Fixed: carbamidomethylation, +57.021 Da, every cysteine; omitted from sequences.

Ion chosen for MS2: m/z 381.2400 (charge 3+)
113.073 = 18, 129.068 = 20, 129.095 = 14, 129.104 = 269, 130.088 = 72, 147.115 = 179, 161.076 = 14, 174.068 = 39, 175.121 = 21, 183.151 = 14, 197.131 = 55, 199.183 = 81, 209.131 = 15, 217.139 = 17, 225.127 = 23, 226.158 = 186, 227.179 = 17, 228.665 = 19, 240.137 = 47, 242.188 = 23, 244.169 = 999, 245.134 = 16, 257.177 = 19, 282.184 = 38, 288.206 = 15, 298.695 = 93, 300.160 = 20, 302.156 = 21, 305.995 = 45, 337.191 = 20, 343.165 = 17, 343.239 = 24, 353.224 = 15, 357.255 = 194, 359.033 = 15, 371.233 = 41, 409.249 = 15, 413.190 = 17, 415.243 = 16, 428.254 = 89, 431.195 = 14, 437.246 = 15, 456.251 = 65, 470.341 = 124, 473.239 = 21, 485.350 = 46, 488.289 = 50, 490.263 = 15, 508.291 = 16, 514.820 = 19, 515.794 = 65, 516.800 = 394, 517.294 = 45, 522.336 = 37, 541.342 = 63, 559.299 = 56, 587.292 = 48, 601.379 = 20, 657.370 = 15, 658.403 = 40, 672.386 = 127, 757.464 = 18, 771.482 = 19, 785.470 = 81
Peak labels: y1-H2O = 129.104; y1-NH3 = 130.088; y1 = 147.115; int LI-CO = 199.183; int ML-CO = 217.139; y2-H2O = 226.158; int LI = 227.179; b2 = 242.188; y2 = 244.169; int ML = 245.134; int ELG = 300.160; int LGM = 302.156; a3 = 343.239; b3-H2O = 353.224; y3 = 357.255; b3 = 371.233; int LGML = 415.243; int KELG = 428.254; y4 = 470.341; y9++ = 514.820; b5 = 541.342; y5 = 601.379; y6 = 658.403; b6 = 672.386; y7 = 771.482; b7 = 785.470
Shortlist: {"IKELGMLIPK": "99%"}
Formula: C53H96N12O13S | Monoisotopic mass: 1140.6941 Da | Error: +3.6 ppm | Cleavages seen: 9 of 9 | Protein match: Transcription factor EB (TFEB, P19484) | Species: Homo sapiens | Precursor neutral mass: 1140.698 Da | Order not fixed by the main ion series: none

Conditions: The sample originates from Homo sapiens. The peptides come from proteins digested with trypsin. Fragmentation: HCD.